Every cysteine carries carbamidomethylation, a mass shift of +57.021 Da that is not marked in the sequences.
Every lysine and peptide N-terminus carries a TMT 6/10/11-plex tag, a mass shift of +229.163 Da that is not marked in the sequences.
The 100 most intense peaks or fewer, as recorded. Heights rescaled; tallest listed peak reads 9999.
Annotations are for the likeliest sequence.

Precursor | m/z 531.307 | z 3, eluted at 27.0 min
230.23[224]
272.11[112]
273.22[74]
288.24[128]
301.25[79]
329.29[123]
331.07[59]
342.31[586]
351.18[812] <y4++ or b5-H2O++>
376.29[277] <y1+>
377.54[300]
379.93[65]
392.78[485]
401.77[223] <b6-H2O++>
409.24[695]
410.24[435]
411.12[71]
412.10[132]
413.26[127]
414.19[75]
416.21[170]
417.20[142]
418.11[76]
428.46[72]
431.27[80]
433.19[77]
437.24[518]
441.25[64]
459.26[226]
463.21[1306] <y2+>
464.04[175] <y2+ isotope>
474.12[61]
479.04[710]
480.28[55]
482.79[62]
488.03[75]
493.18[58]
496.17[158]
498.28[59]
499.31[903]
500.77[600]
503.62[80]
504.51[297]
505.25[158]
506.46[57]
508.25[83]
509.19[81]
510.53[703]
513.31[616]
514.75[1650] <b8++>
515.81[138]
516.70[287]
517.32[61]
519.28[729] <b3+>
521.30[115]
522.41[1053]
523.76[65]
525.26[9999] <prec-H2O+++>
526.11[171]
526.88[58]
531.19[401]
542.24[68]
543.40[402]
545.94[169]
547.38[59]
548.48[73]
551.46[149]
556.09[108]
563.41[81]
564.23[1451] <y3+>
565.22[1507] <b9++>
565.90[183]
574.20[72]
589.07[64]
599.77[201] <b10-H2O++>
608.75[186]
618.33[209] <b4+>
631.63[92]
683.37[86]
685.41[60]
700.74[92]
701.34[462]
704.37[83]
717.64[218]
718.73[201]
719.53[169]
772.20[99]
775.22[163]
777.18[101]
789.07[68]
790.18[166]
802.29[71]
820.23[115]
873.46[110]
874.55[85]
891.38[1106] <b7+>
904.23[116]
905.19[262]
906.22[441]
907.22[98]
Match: TSTVTTAHTSK
Match probability: 99%
PTMs: only the fixed ones; Matched intensity: 53%; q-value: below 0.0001; Organism: Mus musculus; Measured neutral mass: 1590.899 Da; Order not fixed by the main ion series: T1-T3, T5-A7

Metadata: Source organism: Mus musculus. The peptides result from digestion with trypsin. Fragmentation: CID. Fragment m/z values are accurate only to about 0.5.